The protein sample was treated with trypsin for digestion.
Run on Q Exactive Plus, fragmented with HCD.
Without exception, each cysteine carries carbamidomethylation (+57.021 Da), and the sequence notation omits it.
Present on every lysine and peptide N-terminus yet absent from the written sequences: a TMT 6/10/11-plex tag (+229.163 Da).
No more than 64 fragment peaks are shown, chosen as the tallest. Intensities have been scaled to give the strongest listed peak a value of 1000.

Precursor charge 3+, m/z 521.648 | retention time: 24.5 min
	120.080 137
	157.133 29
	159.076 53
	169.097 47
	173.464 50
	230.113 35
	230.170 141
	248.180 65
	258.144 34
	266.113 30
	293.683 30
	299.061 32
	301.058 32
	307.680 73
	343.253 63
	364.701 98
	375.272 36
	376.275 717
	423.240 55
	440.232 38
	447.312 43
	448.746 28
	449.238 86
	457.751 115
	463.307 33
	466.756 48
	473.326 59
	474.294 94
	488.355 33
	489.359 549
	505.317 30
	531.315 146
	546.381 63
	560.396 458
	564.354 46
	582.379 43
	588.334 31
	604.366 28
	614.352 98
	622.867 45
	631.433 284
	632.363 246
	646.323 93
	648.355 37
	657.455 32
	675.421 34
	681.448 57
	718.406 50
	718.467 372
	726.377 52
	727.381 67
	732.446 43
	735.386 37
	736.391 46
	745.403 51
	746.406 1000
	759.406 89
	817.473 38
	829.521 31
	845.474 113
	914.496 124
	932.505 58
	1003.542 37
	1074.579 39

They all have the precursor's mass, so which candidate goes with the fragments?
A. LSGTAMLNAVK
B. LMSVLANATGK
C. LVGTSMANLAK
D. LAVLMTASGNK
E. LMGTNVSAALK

E (LMGTNVSAALK). Matched b and y ions per candidate: 3 for A, 3 for B, 5 for C, 2 for D and 14 for E.

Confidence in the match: 99%
Fragment assignments: 159.076: int(GT), 230.113: int(SAA), 230.170: tag ion, 258.144: int(VSA), 343.253: b(1), 376.275: y(1), 474.294: b(2), 489.359: y(2), 531.315: b(3), 560.396: y(3), 604.366: a(4), 614.352: b(4)-H2O, 631.433: y(4), 632.363: b(4), 718.406: a(5), 718.467: y(5), 746.406: b(5), 817.473: a(6), 845.474: b(6), 914.496: b(7)-H2O, 932.505: b(7), 1003.542: b(8), 1074.579: b(9)
Likely also present: AAPLVFPATSK, charge 3, m/z 520.66; its peaks: 463.307: y(2), 564.354: y(3), 582.379: b(4), 681.448: b(5), 732.446: y(5)